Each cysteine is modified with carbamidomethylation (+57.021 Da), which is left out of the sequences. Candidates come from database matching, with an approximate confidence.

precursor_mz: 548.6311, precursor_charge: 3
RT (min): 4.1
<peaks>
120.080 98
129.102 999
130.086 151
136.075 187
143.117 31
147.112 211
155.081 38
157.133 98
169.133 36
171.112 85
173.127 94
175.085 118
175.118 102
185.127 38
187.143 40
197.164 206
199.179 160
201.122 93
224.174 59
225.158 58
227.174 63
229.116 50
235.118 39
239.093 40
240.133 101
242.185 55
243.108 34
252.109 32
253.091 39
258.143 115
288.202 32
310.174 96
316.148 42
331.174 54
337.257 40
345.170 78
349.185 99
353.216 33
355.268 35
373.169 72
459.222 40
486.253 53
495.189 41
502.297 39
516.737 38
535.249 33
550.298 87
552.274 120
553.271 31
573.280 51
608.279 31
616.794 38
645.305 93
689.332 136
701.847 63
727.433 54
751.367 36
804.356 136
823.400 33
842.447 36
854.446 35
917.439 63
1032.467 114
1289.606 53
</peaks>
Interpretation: KLLGSLDIDHNQYK (very high, 99%)
Modifications: none | Formula: C73H118N20O23 | Precursor error: +2.2 ppm | Intensity explained: 62% | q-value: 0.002 | Specificity: one end was not made by the enzyme | Order taken from the database: K1-L2, N11-Q12
Peak labels:
y1-H2O: 129.102
y1-NH3: 130.086
immonium Y: 136.075
y1: 147.112
b3-H2O++: 169.133
b2-H2O: 224.174
b2-NH3: 225.158
internal LGS-H2O: 240.133
b2: 242.185
internal LGS: 258.143
y2: 310.174
internal SLD: 316.148
b3-H2O: 337.257
y5++: 345.170
b3: 355.268
internal GSLD: 373.169
y7++: 459.222
internal DHNQ: 495.189
y8++: 516.737
y4-NH3: 535.249
y4: 552.274
y9++: 573.280
y10-NH3++: 608.279
y10++: 616.794
y11++: 645.305
y5: 689.332
y12++: 701.847
b7: 727.433
y6: 804.356
y7: 917.439
y8: 1032.467
y11: 1289.606

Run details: Organism: Sus scrofa domesticus. The sample: material: heart tissue (left ventricle); treatment: control (normobaric ventilation); extract: Triton X-100 soluble supernatant. Protease: trypsin. Which instrument and fragmentation? Q Exactive and HCD.